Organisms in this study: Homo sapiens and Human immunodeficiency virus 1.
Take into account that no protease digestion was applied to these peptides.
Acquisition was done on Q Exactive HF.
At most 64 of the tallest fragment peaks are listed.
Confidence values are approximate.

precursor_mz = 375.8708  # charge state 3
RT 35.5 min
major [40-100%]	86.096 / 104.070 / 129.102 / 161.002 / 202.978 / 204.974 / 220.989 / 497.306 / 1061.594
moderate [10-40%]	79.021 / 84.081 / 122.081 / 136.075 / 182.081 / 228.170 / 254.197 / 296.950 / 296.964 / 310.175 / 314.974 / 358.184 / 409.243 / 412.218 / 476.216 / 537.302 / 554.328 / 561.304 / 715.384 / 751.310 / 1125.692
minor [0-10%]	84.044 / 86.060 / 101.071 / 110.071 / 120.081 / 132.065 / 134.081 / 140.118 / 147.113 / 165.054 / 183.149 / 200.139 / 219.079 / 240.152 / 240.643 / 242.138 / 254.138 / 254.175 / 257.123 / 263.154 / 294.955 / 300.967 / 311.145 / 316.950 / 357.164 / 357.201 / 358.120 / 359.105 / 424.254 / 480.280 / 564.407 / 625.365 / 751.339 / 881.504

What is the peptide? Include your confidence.
M[Oxidation]AKEIGAVKY, 99%

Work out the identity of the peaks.
84.044 -> imm(E-H2O) | 84.081 -> imm(K-NH3) | 86.096 -> imm(L/I) | 136.075 -> imm(Y) | 182.081 -> y1 | 219.079 -> b2 | 240.643 -> y4++ | 310.175 -> y2 | 409.243 -> y3 | 412.218 -> b4-CH4SO | 476.216 -> b4 | 480.280 -> y4 | 537.302 -> y5